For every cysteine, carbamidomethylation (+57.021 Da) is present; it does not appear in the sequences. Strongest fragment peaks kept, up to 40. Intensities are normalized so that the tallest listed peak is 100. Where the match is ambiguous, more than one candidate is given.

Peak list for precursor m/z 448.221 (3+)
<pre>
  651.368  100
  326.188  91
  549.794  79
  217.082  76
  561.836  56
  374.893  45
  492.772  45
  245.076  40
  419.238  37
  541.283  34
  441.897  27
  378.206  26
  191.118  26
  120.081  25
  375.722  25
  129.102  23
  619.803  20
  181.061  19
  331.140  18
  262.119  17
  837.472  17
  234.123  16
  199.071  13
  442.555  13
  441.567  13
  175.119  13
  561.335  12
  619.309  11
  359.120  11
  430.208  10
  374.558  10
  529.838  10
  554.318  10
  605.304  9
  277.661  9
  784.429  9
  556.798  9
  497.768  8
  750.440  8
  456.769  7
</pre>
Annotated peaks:
mz,ion
175.119,y1
554.318,y4
277.661,y4^2+
651.368,y5
326.188,y5^2+
750.440,y6
375.722,y6^2+
837.472,y7
419.238,y7^2+
492.772,y8^2+
549.794,y9^2+
245.076,b2
359.120,b3
541.283,y9-17^2+
605.304,y10-18^2+
217.082,a2
234.123,int(NF-28)
262.119,int(NF)
120.081,imm(F)
Possible peptides:
1) DENFSVPHNKR - very high, 99%
PTMs: none
Chemical formula: C57H87N19O19
Bonds covered: 7 of 10
Precursor neutral mass: 1341.641 Da
Residues whose order the peaks leave open: D1-E2, H8-K10

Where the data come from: For these spectra the fragmentation method was HCD. Source: synthetic peptides.